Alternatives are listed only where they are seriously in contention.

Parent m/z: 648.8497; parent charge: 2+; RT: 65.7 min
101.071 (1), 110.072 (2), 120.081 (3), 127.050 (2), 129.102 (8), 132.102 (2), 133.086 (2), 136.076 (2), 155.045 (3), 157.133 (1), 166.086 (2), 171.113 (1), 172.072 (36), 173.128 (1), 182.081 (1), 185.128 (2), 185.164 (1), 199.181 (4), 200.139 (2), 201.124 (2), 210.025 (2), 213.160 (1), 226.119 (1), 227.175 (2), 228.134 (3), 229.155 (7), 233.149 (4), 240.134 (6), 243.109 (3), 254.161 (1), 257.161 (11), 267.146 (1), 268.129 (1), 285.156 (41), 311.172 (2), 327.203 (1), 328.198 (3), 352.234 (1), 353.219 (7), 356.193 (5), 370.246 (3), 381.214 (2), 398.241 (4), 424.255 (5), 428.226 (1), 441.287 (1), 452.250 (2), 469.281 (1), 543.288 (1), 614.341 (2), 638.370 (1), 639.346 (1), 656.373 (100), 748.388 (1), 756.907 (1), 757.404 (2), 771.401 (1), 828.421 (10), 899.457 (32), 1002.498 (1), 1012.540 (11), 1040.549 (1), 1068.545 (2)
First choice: GNLIAGDPRSSPL [confident]
Elemental formula: C55H93N17O19 | Monoisotopic mass: 1295.6834 Da | Share of listed intensity explained: 78% | Protein: AP-2 complex subunit alpha-2 (AP2A2, O94973) | Position in protein: 507-519 | Protein's organism: Homo sapiens | Order not shown by the fragments: G1-N2, P8-S11
Identified fragments: y6 = 656.373 | b3 = 285.156 | b2 = 172.072 | y9 = 899.457 | y10 = 1012.540 | a3 = 257.161 | y8 = 828.421 | y2 = 229.155 | int LI-CO = 199.181 | b4 = 398.241 | b2-NH3 = 155.045 | a4 = 370.246 | int NL = 228.134 | int NL-CO = 200.139 | y1 = 132.102 | b11 = 1068.545 | b5-NH3 = 452.250 | int IA = 185.128 | int LI = 227.175 | b4-NH3 = 381.214 | int PRSS = 428.226 | y6-NH3 = 639.346 | b5 = 469.281 | b3-NH3 = 268.129 | int IA-CO = 157.133 | b3-H2O = 267.146 | y7 = 771.401 | a11 = 1040.549 | int PR = 254.161

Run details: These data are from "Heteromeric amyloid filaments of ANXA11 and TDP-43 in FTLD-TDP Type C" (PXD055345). Sample from Homo sapiens. Recorded for this sample: material: prefrontal cortex, sarkosyl-insoluble filament extract; clinical group: FTLD-TDP type C; extract: sarkosyl-insoluble, chymotrypsin digest; fraction: 3. Protease used: chymotrypsin. Setup: Q Exactive Plus, HCD.